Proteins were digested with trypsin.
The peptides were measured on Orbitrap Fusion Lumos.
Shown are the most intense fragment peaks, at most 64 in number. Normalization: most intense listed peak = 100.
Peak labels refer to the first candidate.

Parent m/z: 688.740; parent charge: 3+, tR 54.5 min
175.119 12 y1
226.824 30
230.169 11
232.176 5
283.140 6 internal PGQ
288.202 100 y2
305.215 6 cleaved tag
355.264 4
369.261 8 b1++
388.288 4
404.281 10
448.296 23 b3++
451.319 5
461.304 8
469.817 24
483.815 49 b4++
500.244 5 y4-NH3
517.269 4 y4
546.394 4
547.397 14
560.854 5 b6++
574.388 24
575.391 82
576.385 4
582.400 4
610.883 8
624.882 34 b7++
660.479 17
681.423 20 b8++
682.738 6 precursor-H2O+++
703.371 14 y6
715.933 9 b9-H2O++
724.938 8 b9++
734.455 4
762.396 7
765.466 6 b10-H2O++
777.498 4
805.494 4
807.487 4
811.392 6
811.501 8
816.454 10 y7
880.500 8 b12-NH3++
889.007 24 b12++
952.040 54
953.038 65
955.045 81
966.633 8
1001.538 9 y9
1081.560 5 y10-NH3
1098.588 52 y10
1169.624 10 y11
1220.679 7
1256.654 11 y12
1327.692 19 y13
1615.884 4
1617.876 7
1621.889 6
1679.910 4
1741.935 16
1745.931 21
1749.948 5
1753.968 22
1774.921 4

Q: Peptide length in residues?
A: 14 amino acid residues.

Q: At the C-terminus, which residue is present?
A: That is arginine (R).

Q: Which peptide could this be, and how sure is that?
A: [TMTpro]-K[TMTpro]ASAPGQISVNDLR, probability 99%

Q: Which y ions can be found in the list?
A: y1, y2, y4, y6, y7, y9, y10, y11, y12 and y13.